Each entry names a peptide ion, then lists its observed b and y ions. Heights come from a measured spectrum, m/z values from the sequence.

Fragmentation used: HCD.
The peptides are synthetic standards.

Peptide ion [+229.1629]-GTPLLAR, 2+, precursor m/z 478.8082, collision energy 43
(175.12 89) = y_1
(246.16 12) = y_2
(287.19 25) = b_1
(359.24 7) = y_3
(388.24 100) = b_2
(472.32 3) = y_4
(485.29 4) = b_3
(569.38 20) = y_5
(598.38 53) = b_4
(670.42 2) = y_6
(711.46 8) = b_5

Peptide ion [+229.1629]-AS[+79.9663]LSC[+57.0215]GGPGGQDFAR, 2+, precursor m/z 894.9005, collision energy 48
(175.12 100) = y_1
(246.16 16) = y_2
(301.21 57) = b_1
(393.22 93) = y_3
(468.21 3) = b_2
(508.25 6) = y_4
(636.31 2) = y_5
(693.33 4) = y_6
(750.35 3) = y_7
(847.41 7) = y_8
(904.43 4) = y_9
(961.45 7) = y_10
(1208.51 2) = y_12

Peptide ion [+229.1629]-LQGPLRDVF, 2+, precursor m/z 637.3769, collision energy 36
(166.09 8) = y_1
(265.15 2) = y_2
(343.25 28) = b_1
(447.79 18) = b_6^2
(471.31 28) = b_2
(505.30 100) = b_7^2
(528.33 43) = b_3
(536.28 4) = y_4
(554.84 12) = b_8^2
(625.39 2) = b_4
(649.37 1) = y_5
(738.47 24) = b_5
(746.42 9) = y_6
(803.44 27) = y_7
(931.50 31) = y_8

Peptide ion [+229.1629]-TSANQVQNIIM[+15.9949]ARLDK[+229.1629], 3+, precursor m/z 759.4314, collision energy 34
(331.22 40) = b_1
(376.28 100) = y_1
(731.39 40) = b_5
(830.46 20) = b_6

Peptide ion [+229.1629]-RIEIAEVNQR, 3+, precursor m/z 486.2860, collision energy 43
(175.12 72) = y_1
(193.64 48) = b_1^2
(303.18 15) = y_2
(314.70 100) = b_3^2
(371.24 23) = b_4^2
(386.27 18) = b_1
(406.76 39) = b_5^2
(417.22 24) = y_3
(471.28 52) = b_6^2
(499.36 4) = b_2
(516.29 39) = y_4
(520.82 3) = b_7^2
(577.84 2) = b_8^2
(628.40 23) = b_3
(645.33 19) = y_5
(716.37 33) = y_6
(741.48 11) = b_4
(812.52 10) = b_5
(829.45 11) = y_7
(941.56 18) = b_6
(958.50 6) = y_8
(1040.63 1) = b_7
(1071.58 4) = y_9

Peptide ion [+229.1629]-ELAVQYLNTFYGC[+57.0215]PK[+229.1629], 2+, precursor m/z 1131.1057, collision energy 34
(359.21 42) = b_1
(376.28 12) = y_1
(472.30 41) = b_2
(473.33 100) = y_2
(543.33 80) = b_3
(633.36 16) = y_3
(642.40 50) = b_4
(690.38 40) = y_4
(770.46 56) = b_5
(853.44 28) = y_5
(933.52 34) = b_6
(1000.51 17) = y_6
(1046.61 19) = b_7
(1101.56 13) = y_7
(1160.65 14) = b_8
(1215.60 18) = y_8
(1261.70 9) = b_9
(1328.69 13) = y_9
(1408.77 3) = b_10
(1491.75 10) = y_10
(1571.83 4) = b_11
(1619.81 8) = y_11
(1628.85 2) = b_12
(1718.88 4) = y_12
(1788.88 3) = b_13
(1789.91 5) = y_13
(1903.00 1) = y_14

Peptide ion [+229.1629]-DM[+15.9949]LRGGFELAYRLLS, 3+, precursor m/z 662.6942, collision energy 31
(345.20 50) = b_1
(576.29 50) = b_8^2
(668.35 100) = b_10^2
(722.42 50) = y_6
(835.50 50) = y_7

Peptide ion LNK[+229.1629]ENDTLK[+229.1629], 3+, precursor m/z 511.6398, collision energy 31
(228.13 18) = b_2
(293.20 16) = b_3^2
(376.28 100) = y_1
(489.36 87) = y_2
(522.78 3) = b_7^2
(585.39 15) = b_3
(590.41 57) = y_3
(653.39 39) = y_7^2
(705.43 40) = y_4
(710.41 18) = y_8^2
(714.43 14) = b_4
(819.48 19) = y_5
(828.48 3) = b_5
(948.52 3) = y_6
(1044.55 3) = b_7

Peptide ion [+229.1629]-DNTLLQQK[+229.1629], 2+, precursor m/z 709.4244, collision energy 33
(345.20 100) = b_1
(376.28 22) = y_1
(459.24 5) = b_2
(504.33 16) = y_2
(560.29 9) = b_3
(632.39 15) = y_3
(673.37 16) = b_4
(745.48 17) = y_4
(786.46 15) = b_5
(858.56 8) = y_5
(914.51 10) = b_6
(959.61 4) = y_6
(1042.57 8) = b_7
(1073.65 53) = y_7